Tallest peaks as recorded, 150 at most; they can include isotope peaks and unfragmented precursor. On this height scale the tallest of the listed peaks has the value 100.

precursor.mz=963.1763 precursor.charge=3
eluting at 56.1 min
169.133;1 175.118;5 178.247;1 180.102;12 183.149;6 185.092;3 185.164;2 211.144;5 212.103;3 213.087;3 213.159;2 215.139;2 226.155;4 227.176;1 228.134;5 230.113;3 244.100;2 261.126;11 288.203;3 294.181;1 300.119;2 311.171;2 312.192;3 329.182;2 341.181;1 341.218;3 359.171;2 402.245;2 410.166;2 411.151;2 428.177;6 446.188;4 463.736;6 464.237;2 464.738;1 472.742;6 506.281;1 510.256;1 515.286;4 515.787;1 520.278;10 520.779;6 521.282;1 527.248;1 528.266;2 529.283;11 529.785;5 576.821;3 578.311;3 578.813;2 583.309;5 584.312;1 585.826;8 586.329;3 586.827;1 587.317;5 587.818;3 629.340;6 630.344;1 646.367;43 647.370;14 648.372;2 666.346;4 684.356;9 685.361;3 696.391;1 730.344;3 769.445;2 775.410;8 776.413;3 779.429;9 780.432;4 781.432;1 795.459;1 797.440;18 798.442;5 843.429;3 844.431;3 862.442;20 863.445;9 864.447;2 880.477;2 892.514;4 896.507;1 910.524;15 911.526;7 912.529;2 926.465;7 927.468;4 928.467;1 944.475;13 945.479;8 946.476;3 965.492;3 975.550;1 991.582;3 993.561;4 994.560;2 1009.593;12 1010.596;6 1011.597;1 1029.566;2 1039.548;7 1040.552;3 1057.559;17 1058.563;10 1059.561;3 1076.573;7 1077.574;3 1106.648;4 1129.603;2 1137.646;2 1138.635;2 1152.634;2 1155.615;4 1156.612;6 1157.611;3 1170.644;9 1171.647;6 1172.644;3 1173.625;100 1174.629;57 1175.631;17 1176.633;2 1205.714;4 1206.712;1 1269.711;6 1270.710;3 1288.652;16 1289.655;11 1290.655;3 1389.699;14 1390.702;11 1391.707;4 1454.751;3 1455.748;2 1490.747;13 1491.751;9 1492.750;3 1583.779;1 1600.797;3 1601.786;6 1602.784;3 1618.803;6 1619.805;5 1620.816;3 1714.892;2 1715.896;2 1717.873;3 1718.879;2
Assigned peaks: y1+ (175.118), y2+ (288.203), y3+ (402.245), y5+ (646.367), y6+ (775.410), y7+ (862.442), y9+ (1076.573), y10+ (1173.625), y10++ (587.317), y11+ (1288.652), y12+ (1389.699), y13+ (1490.747), y14+ (1618.803), y15+ (1717.873), b2+ (261.126), b6+ (730.344), b7+ (843.429), b8+ (944.475), b8++ (472.742), b9+ (1057.559), b9++ (529.283), b10+ (1170.644), b10++ (585.826), b11+ (1269.711), b15+ (1714.892), y5-NH3+ (629.340), y10-H2O+ (1155.615), y10-H2O++ (578.311), y14-H2O+ (1600.797), y14-NH3+ (1601.786), b3-CH4SO+ (294.181), b6-CH4SO+ (666.346), b7-CH4SO+ (779.429), b8-CH4SO+ (880.477), b8-H2O+ (926.465), b8-H2O++ (463.736), b9-CH4SO+ (993.561), b9-H2O+ (1039.548), b9-H2O++ (520.278), b10-CH4SO+ (1106.648), b10-H2O+ (1152.634), b10-H2O++ (576.821), b11-CH4SO+ (1205.714), a9+ (1029.566), internal PL-CO (183.149), internal DP-CO (185.092), internal LV-CO (185.164), internal PL (211.144), internal QT-H2O (212.103), internal DP (213.087), internal LV (213.159), internal LT (215.139), internal PK (226.155), internal IL (227.176), internal VQ (228.134), internal QT (230.113), internal VQT-H2O (311.171), internal PLT (312.192), internal VQT (329.182), internal PKD (341.181), internal LVQ (341.218), internal PFN (359.171), internal QTTD (446.188), internal PLTSE (528.266), internal PKDEL (583.309), internal PKDELT (684.356), b8-H2O++ M+1 (464.237), b8-H2O++ M+2 (464.738), b9-H2O++ M+1 (520.779), b9-H2O++ M+2 (521.282), b9++ M+1 (529.785), y10-H2O++ M+1 (578.813), internal PKDEL M+1 (584.312), b10++ M+1 (586.329), b10++ M+2 (586.827), y10++ M+1 (587.818), y5-NH3+ M+1 (630.344), y5+ M+1 (647.370), y5+ M+2 (648.372), internal PKDELT M+1 (685.361), y6+ M+1 (776.413), b7-CH4SO+ M+1 (780.432), b7-CH4SO+ M+2 (781.432), b7+ M+1 (844.431), y7+ M+1 (863.445), y7+ M+2 (864.447), b8-H2O+ M+1 (927.468), b8-H2O+ M+2 (928.467), b8+ M+1 (945.479), b8+ M+2 (946.476), b9-CH4SO+ M+1 (994.560), b9-H2O+ M+1 (1040.552), b9+ M+1 (1058.563), b9+ M+2 (1059.561), y9+ M+1 (1077.574), b10+ M+1 (1171.647), b10+ M+2 (1172.644), y10+ M+1 (1174.629), y10+ M+2 (1175.631), y10+ M+3 (1176.633), b11-CH4SO+ M+1 (1206.712), b11+ M+1 (1270.710), y11+ M+1 (1289.655), y11+ M+2 (1290.655), y12+ M+1 (1390.702), y12+ M+2 (1391.707), y13+ M+1 (1491.751), y13+ M+2 (1492.750), y14-NH3+ M+1 (1602.784), y14+ M+1 (1619.805), y14+ M+2 (1620.816), b15+ M+1 (1715.896), y15+ M+1 (1718.879)
Top candidate: IM(ox)PKDELTILVQTTDPLTSEPFNLR - 99%
Mods: oxidation on M2; Calculated monoisotopic mass: 2886.5049 Da; Error: +0.8 ppm; Bonds covered: 18 of 24; Precursor neutral mass: 2886.507 Da; Order taken from the database: I1-M2, P3-E6, L17-T18, P21-F22

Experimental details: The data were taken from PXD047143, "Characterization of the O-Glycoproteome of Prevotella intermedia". The sample was sourced from Prevotella intermedia ATCC 25611 = DSM 20706. The sample: strain: ATCC 25611. Peptides were produced with trypsin as the protease. The instrument used was Orbitrap Fusion Lumos.